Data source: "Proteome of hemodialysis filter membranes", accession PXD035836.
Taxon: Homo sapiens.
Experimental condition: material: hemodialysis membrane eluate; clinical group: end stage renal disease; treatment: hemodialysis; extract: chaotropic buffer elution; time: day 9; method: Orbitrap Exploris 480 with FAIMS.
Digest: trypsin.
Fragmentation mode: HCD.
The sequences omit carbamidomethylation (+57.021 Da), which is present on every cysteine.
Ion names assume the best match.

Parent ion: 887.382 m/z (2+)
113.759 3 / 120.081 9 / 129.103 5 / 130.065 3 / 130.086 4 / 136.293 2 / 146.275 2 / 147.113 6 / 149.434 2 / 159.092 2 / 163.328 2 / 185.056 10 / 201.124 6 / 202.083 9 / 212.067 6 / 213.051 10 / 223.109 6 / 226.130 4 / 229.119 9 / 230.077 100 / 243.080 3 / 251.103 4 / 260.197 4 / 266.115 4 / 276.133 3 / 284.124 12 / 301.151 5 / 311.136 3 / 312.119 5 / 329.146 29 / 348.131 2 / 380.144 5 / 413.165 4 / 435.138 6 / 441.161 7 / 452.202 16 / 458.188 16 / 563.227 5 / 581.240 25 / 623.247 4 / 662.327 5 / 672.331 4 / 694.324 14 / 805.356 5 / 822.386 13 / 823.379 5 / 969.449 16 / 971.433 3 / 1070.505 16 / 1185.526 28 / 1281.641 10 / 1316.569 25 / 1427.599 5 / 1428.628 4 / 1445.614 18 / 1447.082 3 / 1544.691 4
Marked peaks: no assignments
Candidates: no reliable match
Precursor neutral mass: 1772.749 Da